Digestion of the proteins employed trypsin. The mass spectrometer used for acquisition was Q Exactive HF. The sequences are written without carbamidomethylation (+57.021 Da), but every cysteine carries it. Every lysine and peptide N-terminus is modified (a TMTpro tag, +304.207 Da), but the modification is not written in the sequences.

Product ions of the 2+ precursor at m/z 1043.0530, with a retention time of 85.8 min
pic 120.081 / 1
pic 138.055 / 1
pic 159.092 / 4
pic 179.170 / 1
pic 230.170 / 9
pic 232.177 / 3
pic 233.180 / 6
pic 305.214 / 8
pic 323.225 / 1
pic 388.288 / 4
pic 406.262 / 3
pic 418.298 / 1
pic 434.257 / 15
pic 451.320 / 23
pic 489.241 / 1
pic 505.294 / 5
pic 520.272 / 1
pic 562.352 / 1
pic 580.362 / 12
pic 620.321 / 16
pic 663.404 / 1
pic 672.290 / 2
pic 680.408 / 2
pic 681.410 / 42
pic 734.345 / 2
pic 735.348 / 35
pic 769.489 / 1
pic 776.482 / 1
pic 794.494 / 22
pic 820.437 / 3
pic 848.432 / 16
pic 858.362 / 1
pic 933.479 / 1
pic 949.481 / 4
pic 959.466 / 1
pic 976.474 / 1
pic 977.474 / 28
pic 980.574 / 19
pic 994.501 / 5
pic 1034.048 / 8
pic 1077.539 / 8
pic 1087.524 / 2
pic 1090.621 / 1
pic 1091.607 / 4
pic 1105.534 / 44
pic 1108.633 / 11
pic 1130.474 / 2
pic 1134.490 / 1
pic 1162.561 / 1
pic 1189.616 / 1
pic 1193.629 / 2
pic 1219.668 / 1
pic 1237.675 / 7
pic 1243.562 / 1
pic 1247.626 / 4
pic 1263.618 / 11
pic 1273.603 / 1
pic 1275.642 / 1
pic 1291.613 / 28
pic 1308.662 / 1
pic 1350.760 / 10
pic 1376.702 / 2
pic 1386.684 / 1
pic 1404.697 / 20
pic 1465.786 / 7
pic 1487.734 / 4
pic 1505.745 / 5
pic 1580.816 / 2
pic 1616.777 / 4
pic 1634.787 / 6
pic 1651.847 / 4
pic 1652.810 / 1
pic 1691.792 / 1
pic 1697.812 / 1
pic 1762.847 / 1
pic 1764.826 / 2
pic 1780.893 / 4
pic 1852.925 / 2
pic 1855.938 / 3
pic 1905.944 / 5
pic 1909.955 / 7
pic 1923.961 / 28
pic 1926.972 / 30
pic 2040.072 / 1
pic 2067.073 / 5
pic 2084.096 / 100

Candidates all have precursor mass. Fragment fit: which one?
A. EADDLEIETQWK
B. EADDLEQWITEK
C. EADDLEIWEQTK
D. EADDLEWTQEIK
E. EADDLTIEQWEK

Candidate B, EADDLEQWITEK. Matching the b and y ions to the spectrum gives 14 for A, 22 for B, 14 for C, 14 for D and 15 for E.

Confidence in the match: 0.99
Peaks accounted for: b7 1105.534, y3 681.410, b4 735.348, b6 977.474, b8 1291.613, y1 451.320, y4 794.494, b9 1404.697, y5 980.574, b5 848.432, b3 620.321, b1 434.257, y2 580.362, a8 1263.618, y6 1108.633, y8 1350.760, parent-18(2+) 1034.048, a7 1077.539, cleaved tag 305.214, y7 1237.675, y9 1465.786, b11 1634.787, b2 505.294, b10 1505.745, imm. W 159.092, b11-18 1616.777, a6 949.481, y6-17 1091.607, b10-18 1487.734, y11 1651.847, a5 820.437, a1 406.262, y10 1580.816, a9 1376.702, b7-18 1087.524, b8-18 1273.603, y6-18 1090.621, y2-18 562.352, y7-18 1219.668, y4-18 776.482, y3-18 663.404, b9-18 1386.684, b6-18 959.466